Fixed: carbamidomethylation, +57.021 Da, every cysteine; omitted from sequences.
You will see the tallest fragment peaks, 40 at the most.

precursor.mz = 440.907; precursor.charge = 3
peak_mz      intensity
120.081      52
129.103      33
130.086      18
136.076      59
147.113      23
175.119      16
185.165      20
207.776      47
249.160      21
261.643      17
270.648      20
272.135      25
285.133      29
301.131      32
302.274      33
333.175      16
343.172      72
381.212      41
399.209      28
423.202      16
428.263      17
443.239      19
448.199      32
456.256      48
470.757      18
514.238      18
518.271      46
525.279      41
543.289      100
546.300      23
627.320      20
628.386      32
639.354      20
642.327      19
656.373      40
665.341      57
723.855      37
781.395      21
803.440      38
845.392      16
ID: RDAISIFHYAK
Est. probability: 99%
Chemical formula: C61H93N17O16; Matched intensity: 65%; Bonds covered: 8 of 10; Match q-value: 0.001; Protein: Myelin protein P0 (MPZ, P25189); Location: 74-84; Organism: Homo sapiens; Specificity: one end was not made by the enzyme; Order not shown by the fragments: R1-D2, Y9-A10
Matched peaks: 147.113 [y1] | 381.212 [y3] | 518.271 [y4] | 665.341 [y5] | 333.175 [y5(2+)] | 272.135 [b2] | 343.172 [b3] | 456.256 [b4] | 543.289 [b5] | 656.373 [b6] | 803.440 [b7] | 470.757 [b8(2+)] | 129.103 [y1-H2O] | 130.086 [y1-NH3] | 525.279 [b5-H2O] | 428.263 [a4] | 285.133 [FH internal] | 301.131 [HY internal] | 448.199 [FHY internal] | 120.081 [imm. F] | 136.076 [imm. Y]

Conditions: Material from Homo sapiens was analysed. Sample details: material: sural nerve. The proteins had been digested by trypsin. MS instrument: Q Exactive HF | fragmentation: HCD.